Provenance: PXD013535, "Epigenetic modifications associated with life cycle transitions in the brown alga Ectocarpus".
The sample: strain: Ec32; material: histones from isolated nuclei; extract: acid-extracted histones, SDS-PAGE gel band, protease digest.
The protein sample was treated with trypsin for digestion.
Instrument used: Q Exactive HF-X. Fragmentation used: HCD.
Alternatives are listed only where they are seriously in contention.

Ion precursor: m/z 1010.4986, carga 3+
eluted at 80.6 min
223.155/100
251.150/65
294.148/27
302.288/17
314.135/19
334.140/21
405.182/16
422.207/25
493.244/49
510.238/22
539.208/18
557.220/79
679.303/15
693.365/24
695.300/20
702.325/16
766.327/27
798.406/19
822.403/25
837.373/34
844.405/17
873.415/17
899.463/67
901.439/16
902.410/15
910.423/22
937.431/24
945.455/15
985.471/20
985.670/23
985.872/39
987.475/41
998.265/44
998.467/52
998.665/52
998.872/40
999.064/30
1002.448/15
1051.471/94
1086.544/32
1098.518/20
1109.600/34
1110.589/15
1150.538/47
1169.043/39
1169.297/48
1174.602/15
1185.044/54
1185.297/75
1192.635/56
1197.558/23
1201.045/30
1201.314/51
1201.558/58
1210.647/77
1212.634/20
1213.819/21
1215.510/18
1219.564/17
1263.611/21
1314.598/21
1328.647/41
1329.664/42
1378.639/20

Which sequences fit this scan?
ADFITLHTPLTPDTQDLVNDESIAQM[+15.9949]K [confident]

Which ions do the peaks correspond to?
y2+ +M[+15.9949]K 294.148 | y3+ +Q 422.207 | y4+ +A 493.244 | y6+ +SI 693.365 | y7+ +E 822.403 | y8+ +D 937.431 | y9+ +N 1051.471 | y10+ +V 1150.538 | y16++ 910.423 | b3+ +ADF 334.140 | b8+ 899.463 | b10+ +PL 1109.600 | b11+ +T 1210.647 | y3-NH3+ 405.182 | y9-CH4SO+ 987.475 | y10-CH4SO+ 1086.544 | b11-H2O+ 1192.635 | internal TPD 314.135 | internal PDTQD 557.220